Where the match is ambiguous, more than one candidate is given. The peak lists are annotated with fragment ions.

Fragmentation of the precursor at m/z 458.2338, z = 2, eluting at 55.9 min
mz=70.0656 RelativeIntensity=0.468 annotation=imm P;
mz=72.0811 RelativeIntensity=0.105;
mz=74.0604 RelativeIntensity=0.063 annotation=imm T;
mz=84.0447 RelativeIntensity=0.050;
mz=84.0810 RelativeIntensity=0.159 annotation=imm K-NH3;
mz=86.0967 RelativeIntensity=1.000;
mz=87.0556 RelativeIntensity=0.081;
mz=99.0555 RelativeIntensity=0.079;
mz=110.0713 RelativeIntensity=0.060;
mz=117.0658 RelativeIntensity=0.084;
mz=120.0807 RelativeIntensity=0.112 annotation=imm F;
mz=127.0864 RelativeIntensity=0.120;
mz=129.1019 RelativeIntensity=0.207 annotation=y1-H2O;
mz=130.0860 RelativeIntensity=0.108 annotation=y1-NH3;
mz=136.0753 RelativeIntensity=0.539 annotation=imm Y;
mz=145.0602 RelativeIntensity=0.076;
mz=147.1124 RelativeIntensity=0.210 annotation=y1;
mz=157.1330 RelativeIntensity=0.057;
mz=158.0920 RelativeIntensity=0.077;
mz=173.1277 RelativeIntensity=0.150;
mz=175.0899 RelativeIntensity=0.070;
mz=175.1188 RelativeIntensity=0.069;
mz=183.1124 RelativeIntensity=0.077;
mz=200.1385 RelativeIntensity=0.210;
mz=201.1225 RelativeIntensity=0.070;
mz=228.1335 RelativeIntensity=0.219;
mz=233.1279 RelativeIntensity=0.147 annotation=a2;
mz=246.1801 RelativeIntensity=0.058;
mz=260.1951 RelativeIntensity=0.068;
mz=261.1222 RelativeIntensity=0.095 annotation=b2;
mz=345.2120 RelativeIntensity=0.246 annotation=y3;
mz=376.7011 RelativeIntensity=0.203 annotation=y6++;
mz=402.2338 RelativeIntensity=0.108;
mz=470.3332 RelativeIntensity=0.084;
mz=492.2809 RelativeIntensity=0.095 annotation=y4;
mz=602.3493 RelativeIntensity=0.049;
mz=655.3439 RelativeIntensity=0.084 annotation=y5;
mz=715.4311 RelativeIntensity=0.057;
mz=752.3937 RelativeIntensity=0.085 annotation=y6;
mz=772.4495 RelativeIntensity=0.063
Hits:
1) YPYFPTK, probability 0.99
Modifications: none | Calculated monoisotopic mass: 914.4538 Da | Error: -0.8 ppm | Explained intensity: 47% | Cleavages seen: 5 of 6 | From protein: Actin-related protein 5 (ARP5, P53946) | Neutral mass: 914.453 Da

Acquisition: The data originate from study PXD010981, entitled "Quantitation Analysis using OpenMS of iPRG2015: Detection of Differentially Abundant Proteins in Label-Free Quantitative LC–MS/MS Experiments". This sample is of Saccharomyces cerevisiae origin. Yeast tryptic digest (200 ng) spiked with six protein digests; reduced, iodoacetamide-alkylated, trypsin digested; 110 min C18 nanoLC gradient on Easy-nLC 1000; Q Exactive DDA top-10 HCD, profile mode. Sample details: strain: S288c (ATCC 204508); material: tryptic digest of whole cells with spiked-in protein digests; spike-in mixture: sample 1. The protease used was trypsin. MS2 spectra: HCD, acquired on Q Exactive.